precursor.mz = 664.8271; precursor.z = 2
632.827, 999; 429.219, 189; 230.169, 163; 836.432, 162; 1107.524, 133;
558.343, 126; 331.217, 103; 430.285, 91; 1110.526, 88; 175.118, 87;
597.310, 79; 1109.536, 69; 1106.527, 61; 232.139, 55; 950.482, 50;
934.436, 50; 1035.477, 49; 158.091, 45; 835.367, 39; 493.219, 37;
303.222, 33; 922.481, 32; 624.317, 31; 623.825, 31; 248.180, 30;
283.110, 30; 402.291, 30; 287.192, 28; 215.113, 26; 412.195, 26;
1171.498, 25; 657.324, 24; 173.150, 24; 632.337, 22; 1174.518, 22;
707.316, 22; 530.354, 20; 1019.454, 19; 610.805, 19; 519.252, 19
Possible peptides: {"(+229.16)-TVQYDNM(+15.99)GR": 0.99}
Modified residues: a TMT 6/10/11-plex tag on the N-terminus and oxidation on M7
Chemical formula: C52[13C]4H90N15[15N]O19S
Theoretical neutral mass: 1327.6393 Da
Precursor error: +0.2 ppm
Explained intensity: 73%
Observed mass: 1327.640 Da
Specificity: one end was not made by the enzyme
Residues the ladder does not order: Y4-D5
Labelled peaks:
y1	175.118
y2	232.139
y4	493.219
b1	331.217
b2	430.285
b3	558.343
b5	836.432
b6	950.482
y1-17	158.091
y2-17	215.113
y4-64	429.219
y7-64	835.367
y8-64	934.436
a1	303.222
a2	402.291
a3	530.354
a6	922.481
parent-64(2+)	632.827
intact tag	230.169

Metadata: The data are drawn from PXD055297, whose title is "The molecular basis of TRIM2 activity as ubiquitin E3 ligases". The study covers Homo sapiens and Mus musculus. The enzyme used for digestion was trypsin. Fragmented using HCD.